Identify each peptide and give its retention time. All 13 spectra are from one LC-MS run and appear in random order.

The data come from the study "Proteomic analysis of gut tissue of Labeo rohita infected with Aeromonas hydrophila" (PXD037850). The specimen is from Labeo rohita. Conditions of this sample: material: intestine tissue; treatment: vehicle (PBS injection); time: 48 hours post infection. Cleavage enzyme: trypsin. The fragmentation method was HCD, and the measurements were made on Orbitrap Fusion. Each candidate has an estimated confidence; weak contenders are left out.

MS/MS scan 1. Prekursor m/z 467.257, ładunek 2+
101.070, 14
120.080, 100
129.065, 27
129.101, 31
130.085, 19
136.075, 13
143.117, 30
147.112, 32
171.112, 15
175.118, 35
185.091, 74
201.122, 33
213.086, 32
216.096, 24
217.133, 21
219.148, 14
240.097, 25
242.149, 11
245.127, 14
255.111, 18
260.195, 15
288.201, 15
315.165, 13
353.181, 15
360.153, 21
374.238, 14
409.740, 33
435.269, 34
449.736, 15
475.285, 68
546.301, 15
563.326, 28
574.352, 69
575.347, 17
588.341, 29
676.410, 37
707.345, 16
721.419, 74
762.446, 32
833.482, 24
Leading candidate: DPFVTNIK, probability 0.99
Peak labels:
immonium F	120.080
y1-H2O	129.101
y1-NH3	130.085
y1	147.112
a2	185.091
int VT	201.122
b2	213.086
int TN	216.096
int PF-CO	217.133
int PF	245.127
y2	260.195
int VTN	315.165
b3	360.153
y3	374.238
y7++	409.740
y4	475.285
y5	574.352
y6	721.419
tR = 51.8 min

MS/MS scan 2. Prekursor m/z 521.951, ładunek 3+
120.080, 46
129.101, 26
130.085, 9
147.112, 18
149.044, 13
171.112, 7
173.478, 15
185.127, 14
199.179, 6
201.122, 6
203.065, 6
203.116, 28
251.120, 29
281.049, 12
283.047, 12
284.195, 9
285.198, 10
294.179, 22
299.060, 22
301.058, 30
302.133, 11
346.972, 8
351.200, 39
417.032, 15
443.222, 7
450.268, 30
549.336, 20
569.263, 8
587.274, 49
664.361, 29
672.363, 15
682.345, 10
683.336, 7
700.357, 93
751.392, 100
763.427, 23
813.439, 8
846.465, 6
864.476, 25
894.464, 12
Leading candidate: KAQDSGLLSDVVGFK, probability 0.99
Peak labels:
immonium F	120.080
y1-H2O	129.101
y1-NH3	130.085
y1	147.112
int GL	171.112
int LS	201.122
int DS	203.065
int GLL	284.195
y2	294.179
int SDV	302.133
y3	351.200
b4	443.222
y4	450.268
y5	549.336
b6-H2O	569.263
b6	587.274
y6	664.361
a7	672.363
b7-H2O	682.345
b7-NH3	683.336
b7	700.357
y7	751.392
b8	813.439
y8-H2O	846.465
y8	864.476
tR = 67.1 min

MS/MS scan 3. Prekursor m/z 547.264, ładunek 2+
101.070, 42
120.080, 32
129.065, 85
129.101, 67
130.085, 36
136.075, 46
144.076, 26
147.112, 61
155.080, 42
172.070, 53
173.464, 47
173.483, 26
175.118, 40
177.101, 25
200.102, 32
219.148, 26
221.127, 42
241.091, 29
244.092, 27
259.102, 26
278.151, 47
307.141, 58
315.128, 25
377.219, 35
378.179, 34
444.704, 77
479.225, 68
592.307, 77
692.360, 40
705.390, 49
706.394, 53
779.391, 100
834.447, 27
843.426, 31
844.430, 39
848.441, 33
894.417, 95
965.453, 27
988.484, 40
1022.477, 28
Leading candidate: AGADSSEVVMK, probability 0.99
Peak labels:
a2	101.070
b2	129.065
y1-H2O	129.101
y1-NH3	130.085
y1	147.112
b3	200.102
int GAD	244.092
y2	278.151
b4	315.128
y3	377.219
y6	692.360
y7	779.391
y8	894.417
y9	965.453
y10	1022.477
tR = 31.5 min

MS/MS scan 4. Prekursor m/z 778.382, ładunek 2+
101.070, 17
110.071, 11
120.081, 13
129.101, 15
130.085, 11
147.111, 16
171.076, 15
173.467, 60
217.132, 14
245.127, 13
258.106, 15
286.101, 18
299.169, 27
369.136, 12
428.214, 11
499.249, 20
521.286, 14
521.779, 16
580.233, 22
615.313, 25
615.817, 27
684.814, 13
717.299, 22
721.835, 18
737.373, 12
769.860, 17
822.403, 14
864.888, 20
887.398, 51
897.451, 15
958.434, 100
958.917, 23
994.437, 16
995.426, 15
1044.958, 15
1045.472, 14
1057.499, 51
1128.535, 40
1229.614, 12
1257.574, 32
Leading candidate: LGQEAVAGLHSEGC[Carbamidomethyl]K, probability 0.99
Peak labels:
immonium Q	101.070
immonium H	110.071
y1-H2O	129.101
y1-NH3	130.085
y1	147.111
int QE	258.106
b3	299.169
b4	428.214
b5	499.249
y5	580.233
y13-NH3++	684.814
y6	717.299
y14++	721.835
precursor-NH3++	769.860
y8	887.398
y9	958.434
y10	1057.499
y11	1128.535
y12	1257.574
tR = 35.1 min

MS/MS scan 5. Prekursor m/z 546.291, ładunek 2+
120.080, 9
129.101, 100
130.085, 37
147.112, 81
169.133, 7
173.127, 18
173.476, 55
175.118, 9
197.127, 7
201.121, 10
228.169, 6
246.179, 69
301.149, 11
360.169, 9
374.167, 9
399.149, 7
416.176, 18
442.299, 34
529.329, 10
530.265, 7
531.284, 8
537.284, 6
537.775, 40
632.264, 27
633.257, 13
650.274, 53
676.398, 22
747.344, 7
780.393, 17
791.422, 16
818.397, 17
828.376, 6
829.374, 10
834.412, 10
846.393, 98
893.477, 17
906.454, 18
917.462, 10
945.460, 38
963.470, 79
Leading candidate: KGDDFSPVVK, probability 0.99
Peak labels:
immonium F	120.080
y1-H2O	129.101
y1-NH3	130.085
y1	147.112
int PV-CO	169.133
int PV	197.127
y2-H2O	228.169
y2	246.179
b3	301.149
b7++	374.167
b4-NH3	399.149
b4	416.176
y4	442.299
y5	529.329
precursor-H2O++	537.284
precursor-NH3++	537.775
b6-H2O	632.264
b6	650.274
y6	676.398
y7	791.422
a8	818.397
b8-H2O	828.376
b8-NH3	829.374
b8	846.393
y8	906.454
a9	917.462
b9	945.460
y9	963.470
tR = 32.8 min

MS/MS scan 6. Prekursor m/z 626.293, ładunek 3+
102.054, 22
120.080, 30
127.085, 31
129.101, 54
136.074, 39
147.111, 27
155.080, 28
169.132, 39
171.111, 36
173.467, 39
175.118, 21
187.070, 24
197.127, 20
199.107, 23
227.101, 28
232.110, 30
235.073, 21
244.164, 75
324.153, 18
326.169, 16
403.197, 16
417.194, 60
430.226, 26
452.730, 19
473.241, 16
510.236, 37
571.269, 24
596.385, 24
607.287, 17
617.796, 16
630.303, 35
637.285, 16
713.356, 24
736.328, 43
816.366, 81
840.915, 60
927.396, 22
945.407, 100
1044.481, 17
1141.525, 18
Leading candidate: SM[Oxidation]KFPEPVEGEAEGEPK, probability 0.99
Peak labels:
immonium E	102.054
immonium F	120.080
y1-H2O	129.101
y1	147.111
int PV-CO	169.132
int EG	187.070
int PV	197.127
int PE-CO	199.107
int PE	227.101
b2	235.073
y2	244.164
int PEP	324.153
int EPV	326.169
b7++	417.194
y4	430.226
b4	510.236
y11++	571.269
b5	607.287
y6	630.303
b6	736.328
y8	816.366
y9-H2O	927.396
y9	945.407
y10	1044.481
y11	1141.525
tR = 41.9 min

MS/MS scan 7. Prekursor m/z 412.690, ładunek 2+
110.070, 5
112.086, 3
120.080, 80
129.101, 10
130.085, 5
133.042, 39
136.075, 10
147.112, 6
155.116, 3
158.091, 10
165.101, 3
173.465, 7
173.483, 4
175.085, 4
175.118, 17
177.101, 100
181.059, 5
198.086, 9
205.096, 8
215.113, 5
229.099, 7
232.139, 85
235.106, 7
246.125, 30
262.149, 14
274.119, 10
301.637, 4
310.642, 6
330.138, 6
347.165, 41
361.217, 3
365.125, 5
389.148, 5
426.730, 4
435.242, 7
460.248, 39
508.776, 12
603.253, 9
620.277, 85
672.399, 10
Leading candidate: GFC[Carbamidomethyl]IDGR, probability 0.99
Peak labels:
immonium R-NH3	112.086
immonium F	120.080
immonium C(cam)	133.042
y1-NH3	158.091
y1	175.118
a2	177.101
b2	205.096
y2-NH3	215.113
y2	232.139
int C[Carbamidomethyl]I-CO	246.125
int C[Carbamidomethyl]I	274.119
y5-H2O++	301.637
y5++	310.642
y3-NH3	330.138
y3	347.165
b3	365.125
int C[Carbamidomethyl]ID	389.148
y4	460.248
y5-NH3	603.253
y5	620.277
tR = 40.8 min

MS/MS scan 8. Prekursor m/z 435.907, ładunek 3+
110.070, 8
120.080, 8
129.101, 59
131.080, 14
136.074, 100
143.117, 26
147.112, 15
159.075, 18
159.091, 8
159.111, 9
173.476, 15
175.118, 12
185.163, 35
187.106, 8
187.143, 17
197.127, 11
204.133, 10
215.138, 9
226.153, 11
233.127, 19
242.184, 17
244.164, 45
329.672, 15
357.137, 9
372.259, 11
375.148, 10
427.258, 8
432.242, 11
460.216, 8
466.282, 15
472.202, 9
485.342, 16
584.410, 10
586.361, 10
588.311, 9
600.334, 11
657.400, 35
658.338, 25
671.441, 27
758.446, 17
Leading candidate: TGTDPYSVLKPK, probability 0.99
Peak labels:
y1-H2O	129.101
a2	131.080
immonium Y	136.074
y1	147.112
b2	159.075
int SV-CO	159.111
int SV	187.106
y2-H2O	226.153
int LK	242.184
y2	244.164
b4-H2O	357.137
y3	372.259
b4	375.148
y8++	466.282
b5	472.202
y4	485.342
y5	584.410
y6	671.441
tR = 43.7 min

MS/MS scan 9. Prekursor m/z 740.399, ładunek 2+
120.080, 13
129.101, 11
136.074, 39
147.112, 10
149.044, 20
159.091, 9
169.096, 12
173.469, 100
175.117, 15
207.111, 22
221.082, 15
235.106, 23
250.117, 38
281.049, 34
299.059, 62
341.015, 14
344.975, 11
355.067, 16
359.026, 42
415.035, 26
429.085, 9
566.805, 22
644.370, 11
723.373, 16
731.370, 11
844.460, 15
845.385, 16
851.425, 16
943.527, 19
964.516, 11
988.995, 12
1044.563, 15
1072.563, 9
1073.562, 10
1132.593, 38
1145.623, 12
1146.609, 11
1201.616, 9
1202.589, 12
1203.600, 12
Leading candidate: SFLPALQSVFQSR, probability 0.99
Peak labels:
immonium F	120.080
y1	175.117
a2	207.111
b2	235.106
y10++	566.805
y6	723.373
b8	844.460
y7	851.425
b9	943.527
y8	964.516
b10-H2O	1072.563
b10-NH3	1073.562
y10	1132.593
b11-NH3	1201.616
tR = 91.8 min

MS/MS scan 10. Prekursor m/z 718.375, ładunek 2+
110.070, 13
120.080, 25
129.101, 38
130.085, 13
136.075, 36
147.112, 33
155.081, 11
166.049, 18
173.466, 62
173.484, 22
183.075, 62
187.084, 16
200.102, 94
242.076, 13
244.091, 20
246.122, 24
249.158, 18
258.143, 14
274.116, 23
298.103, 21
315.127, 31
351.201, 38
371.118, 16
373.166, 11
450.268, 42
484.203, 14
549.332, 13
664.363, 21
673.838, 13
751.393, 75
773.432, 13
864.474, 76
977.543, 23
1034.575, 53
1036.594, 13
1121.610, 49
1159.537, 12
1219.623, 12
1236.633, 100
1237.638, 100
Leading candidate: AQDSGLLSDVVGFK, probability 0.99
Peak labels:
immonium F	120.080
y1-H2O	129.101
y1-NH3	130.085
y1	147.112
b2-NH3	183.075
b2	200.102
int QD	244.091
int SGL	258.143
b3-NH3	298.103
b3	315.127
y3	351.201
int DSGL	373.166
y4	450.268
y5	549.332
y6	664.363
y13-H2O++	673.838
y7	751.393
y8	864.474
y10	1034.575
y11	1121.610
y12-NH3	1219.623
y12	1236.633
y12 13C	1237.638
tR = 79.9 min

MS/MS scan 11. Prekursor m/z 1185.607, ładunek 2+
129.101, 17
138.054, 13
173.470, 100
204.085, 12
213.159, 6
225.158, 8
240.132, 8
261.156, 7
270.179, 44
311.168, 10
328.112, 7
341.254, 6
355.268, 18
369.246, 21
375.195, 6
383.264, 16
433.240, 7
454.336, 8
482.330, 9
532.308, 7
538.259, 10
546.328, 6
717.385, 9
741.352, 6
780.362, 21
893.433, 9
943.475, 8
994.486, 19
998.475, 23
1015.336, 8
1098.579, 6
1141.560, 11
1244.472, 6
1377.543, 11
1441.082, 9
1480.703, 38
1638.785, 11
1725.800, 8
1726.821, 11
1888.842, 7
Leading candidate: IGVIVYSGTPNQFTLNQYNNK, probability 0.99
Peak labels:
y1-H2O	129.101
y2	261.156
b3	270.179
a4	355.268
int GVIV	369.246
y3	375.195
b4	383.264
a5	454.336
b5	482.330
y4	538.259
y6	780.362
y7	893.433
y8	994.486
y9	1141.560
y12	1480.703
y14	1638.785
y15	1725.800
y16	1888.842
tR = 77.6 min

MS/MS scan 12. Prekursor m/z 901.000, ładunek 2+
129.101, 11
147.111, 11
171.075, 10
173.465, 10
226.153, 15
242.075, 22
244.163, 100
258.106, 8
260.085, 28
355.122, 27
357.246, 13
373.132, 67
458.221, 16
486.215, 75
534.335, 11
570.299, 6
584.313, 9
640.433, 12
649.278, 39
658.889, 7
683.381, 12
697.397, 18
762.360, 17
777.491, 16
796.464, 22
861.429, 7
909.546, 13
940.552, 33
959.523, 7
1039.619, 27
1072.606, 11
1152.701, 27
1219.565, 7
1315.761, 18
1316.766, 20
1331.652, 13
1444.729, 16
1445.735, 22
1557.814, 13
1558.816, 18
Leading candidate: [Acetyl]-AGSDLYLVYHGLLLPK, probability 0.99
Peak labels:
y1-H2O	129.101
y1	147.111
b2	171.075
y2-H2O	226.153
int GSD-H2O	242.075
y2	244.163
b3	258.106
int GSD	260.085
b4-H2O	355.122
y3	357.246
b4	373.132
a5	458.221
b5	486.215
y6	640.433
b6	649.278
b7	762.360
y7	777.491
b8	861.429
y8	940.552
y9	1039.619
y10	1152.701
y11	1315.761
y11 13C	1316.766
b12	1331.652
b13	1444.729
b13 13C	1445.735
b14	1557.814
b14 13C	1558.816
tR = 95.9 min

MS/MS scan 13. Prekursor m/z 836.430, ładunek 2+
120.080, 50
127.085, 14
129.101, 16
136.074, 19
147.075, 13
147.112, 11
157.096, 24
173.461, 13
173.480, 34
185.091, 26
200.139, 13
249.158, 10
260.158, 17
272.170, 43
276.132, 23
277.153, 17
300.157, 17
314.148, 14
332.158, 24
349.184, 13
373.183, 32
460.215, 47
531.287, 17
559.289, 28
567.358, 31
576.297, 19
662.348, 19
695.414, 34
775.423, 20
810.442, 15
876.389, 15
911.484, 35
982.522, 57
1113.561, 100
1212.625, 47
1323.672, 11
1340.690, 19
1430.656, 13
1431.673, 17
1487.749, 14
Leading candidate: SPFQVMATDQPVVPR, probability 0.99
Peak labels:
immonium F	120.080
a2	157.096
b2	185.091
y2	272.170
int FQ	276.132
b3-H2O	314.148
b3	332.158
int PFQ	373.183
b4	460.215
a5	531.287
b5	559.289
y5	567.358
y6	695.414
y7	810.442
y8	911.484
y9	982.522
y10	1113.561
y11	1212.625
y12-NH3	1323.672
y12	1340.690
y13	1487.749
tR = 69.3 min